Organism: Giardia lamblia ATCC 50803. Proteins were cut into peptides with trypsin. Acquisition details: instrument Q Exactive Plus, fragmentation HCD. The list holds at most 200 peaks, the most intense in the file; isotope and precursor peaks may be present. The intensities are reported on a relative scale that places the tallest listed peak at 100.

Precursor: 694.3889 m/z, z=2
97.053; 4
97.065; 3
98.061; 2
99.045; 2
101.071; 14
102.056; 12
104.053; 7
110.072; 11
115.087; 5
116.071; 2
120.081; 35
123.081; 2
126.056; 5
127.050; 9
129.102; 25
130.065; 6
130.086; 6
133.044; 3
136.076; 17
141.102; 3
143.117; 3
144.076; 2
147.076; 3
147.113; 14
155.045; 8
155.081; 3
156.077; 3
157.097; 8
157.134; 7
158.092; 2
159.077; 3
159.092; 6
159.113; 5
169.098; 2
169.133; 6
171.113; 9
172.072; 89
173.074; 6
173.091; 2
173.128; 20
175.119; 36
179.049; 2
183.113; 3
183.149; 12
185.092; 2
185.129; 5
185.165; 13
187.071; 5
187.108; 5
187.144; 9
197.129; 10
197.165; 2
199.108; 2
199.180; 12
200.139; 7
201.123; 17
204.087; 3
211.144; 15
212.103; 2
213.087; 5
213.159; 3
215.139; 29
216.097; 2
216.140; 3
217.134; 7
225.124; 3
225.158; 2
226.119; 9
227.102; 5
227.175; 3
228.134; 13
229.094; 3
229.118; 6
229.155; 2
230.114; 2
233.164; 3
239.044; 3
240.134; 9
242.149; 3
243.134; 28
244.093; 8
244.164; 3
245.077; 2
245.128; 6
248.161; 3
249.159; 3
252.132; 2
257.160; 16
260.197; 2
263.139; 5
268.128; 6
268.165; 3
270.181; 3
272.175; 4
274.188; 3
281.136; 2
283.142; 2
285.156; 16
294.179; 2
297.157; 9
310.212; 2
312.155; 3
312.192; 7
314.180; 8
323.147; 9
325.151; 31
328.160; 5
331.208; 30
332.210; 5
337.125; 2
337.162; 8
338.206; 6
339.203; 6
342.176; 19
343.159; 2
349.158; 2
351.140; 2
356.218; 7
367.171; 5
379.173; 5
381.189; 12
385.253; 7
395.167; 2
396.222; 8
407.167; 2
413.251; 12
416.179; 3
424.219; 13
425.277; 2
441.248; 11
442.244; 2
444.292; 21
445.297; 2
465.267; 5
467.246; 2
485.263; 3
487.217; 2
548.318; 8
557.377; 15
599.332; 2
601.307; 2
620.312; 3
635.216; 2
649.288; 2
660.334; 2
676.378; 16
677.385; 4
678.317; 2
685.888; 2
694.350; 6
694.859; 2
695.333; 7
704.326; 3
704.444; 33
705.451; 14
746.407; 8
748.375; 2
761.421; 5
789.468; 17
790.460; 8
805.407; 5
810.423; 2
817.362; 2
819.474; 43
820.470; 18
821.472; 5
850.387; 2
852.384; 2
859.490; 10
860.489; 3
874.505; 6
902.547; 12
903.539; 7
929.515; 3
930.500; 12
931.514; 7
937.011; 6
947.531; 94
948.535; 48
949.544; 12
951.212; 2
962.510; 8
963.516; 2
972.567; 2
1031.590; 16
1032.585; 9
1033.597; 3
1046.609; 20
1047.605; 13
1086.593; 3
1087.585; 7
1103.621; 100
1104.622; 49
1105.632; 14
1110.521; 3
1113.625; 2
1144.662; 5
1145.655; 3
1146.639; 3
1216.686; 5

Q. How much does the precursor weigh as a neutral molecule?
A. Using (m/z − 1.00728) × 2, the mass is 1386.763 Da.

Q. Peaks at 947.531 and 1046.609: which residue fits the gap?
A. Subtraction gives 99.078, which matches the residue mass of valine (V) (99.068).

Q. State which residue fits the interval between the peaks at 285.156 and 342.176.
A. The gap is 57.020, which matches glycine (G), residue mass 57.021.

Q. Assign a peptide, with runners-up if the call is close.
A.
- GNIGVQDFLLGVR | 0.99

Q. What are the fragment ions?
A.
101.07 imm. Q
120.08 imm. F
129.10 GV-CO internal
143.12 IG-CO internal
144.08 a2+
155.05 b2-NH3+
157.10 GV internal
158.09 y1-NH3+
171.11 IG internal
172.07 b2+
173.07 b2+ M+1
175.12 y1+
199.18 LL-CO internal
200.14 NI-CO internal
216.10 QD-CO internal
227.18 LL internal
228.13 NI internal
244.09 QD internal
257.16 a3+
268.13 b3-NH3+
270.18 IGV internal
274.19 y2+
285.16 b3+
314.18 y3-NH3+
325.15 b4-NH3+
331.21 y3+
332.21 y3+ M+1
342.18 b4+
343.16 VQD internal
413.25 a5+
424.22 b5-NH3+
441.25 b5+
444.29 y4+
445.30 y4+ M+1
465.27 y8-H2O++
557.38 y5+
704.44 y6+
705.45 y6+ M+1
819.47 y7+
820.47 y7+ M+1
821.47 y7+ M+2
929.52 y8-H2O+
930.50 y8-NH3+
947.53 y8+
948.54 y8+ M+1
949.54 y8+ M+2
1046.61 y9+
1047.61 y9+ M+1
1086.59 y10-NH3+
1103.62 y10+
1104.62 y10+ M+1
1105.63 y10+ M+2
Apparently also in the isolation window: ELIELIQYPIR/2 at m/z 693.90, with b2+ 243.13, b3+ 356.22, y3+ 385.25, b4+ 485.26, y4+ 548.32, y5+ 676.38, y7+ 902.55, y8+ 1031.59